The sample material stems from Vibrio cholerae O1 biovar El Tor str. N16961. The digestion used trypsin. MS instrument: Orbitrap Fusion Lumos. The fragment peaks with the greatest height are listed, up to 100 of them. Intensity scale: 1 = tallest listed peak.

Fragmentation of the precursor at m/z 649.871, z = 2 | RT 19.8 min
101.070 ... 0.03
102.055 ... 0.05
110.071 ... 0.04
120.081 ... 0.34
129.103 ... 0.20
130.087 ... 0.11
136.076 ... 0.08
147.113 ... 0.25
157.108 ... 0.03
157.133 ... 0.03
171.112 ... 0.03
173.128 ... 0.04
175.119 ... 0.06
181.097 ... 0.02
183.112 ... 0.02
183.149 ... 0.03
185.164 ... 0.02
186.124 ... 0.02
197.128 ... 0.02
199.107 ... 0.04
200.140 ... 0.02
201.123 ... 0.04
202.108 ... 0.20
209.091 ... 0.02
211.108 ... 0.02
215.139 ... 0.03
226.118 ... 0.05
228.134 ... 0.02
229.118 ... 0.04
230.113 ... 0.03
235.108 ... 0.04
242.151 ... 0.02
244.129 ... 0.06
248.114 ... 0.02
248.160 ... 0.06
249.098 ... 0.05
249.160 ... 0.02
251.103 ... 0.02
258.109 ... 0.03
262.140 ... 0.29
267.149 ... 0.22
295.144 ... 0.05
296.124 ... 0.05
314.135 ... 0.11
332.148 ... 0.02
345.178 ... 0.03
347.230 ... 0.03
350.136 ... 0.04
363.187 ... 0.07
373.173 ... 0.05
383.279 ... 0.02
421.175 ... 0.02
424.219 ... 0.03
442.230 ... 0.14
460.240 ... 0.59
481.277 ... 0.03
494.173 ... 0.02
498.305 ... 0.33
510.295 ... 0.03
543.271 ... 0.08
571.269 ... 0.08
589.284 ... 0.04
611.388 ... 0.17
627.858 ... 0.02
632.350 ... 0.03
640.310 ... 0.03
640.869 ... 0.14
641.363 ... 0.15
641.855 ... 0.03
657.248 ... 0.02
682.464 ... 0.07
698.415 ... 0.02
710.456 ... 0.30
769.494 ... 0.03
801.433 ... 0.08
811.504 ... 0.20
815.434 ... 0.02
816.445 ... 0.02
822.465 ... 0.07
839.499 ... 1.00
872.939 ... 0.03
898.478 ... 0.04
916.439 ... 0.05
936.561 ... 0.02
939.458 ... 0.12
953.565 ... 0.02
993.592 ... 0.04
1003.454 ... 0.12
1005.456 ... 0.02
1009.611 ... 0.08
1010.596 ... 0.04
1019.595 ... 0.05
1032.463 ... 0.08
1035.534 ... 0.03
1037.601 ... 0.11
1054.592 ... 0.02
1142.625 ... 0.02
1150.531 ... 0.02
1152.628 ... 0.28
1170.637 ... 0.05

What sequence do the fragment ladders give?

The neutral mass calculated from the precursor m/z 649.871 and charge 2+ is 1297.727 Da.

From the C-terminus, the y series, with water plus one proton (19.018) as its origin:
y1 147.113: +128.095 = K
y2 262.140: +115.027 = D
y3 363.187: +101.047 = T
y4 460.240: +97.053 = P
y5 589.284: +129.044 = E
y7 801.433: +212.149 = a gap consistent with L/I + V
y? 1142.625: +341.192 = unidentified residues
MH+ minus the last y ion: 156.11 = R

With a proton (1.007) as the starting point, the b ladder from the N-terminus reads:
b? 383.279: +382.272 = unidentified residues
b? 498.305: +115.026 = D
b? 611.388: +113.083 = L/I
b? 710.456: +99.068 = V
b? 839.499: +129.043 = E
b? 936.561: +97.062 = P
b? 1037.601: +101.040 = T
b? 1152.628: +115.027 = D
End of the b ladder to MH+ - H2O: 128.10 = K

From b 383.279, y 1142.625 and the neutral mass: 226.16 = a mass that would fit L/I + L/I

The steps fix R{226.16}DLVEPTDK, where a mass stands for residues that they leave open. Any L could be I.

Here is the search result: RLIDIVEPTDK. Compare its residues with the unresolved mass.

226.16: LI, 226.168 by calculation
Calculated mass 1297.724 Da; observed 1297.727 Da.

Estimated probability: 99%
Peak annotations: 102.055 Imm-E, 129.103 y1-H2O, 130.087 y1-NH3, 147.113 y1, 171.112 PT-CO internal, 181.097 PT-H2O internal, 199.107 PT internal, 201.123 ID-CO internal, 229.118 ID internal, 244.129 y2-H2O, 262.140 y2, 295.144 y5^2, 296.124 PTD-H2O internal, 314.135 PTD internal, 345.178 y3-H2O, 363.187 y3, 383.279 b3, 442.230 y4-H2O, 460.240 y4, 481.277 b4-NH3, 498.305 b4, 510.295 b9-H2O^2, 571.269 y5-H2O, 589.284 y5, 611.388 b5, 640.869 precursor-H2O^2, 641.363 precursor-NH3^2, 682.464 a6, 710.456 b6, 801.433 y7, 811.504 a7, 822.465 b7-NH3, 839.499 b7, 936.561 b8, 1009.611 a9, 1019.595 b9-H2O, 1037.601 b9, 1142.625 y10, 1152.628 b10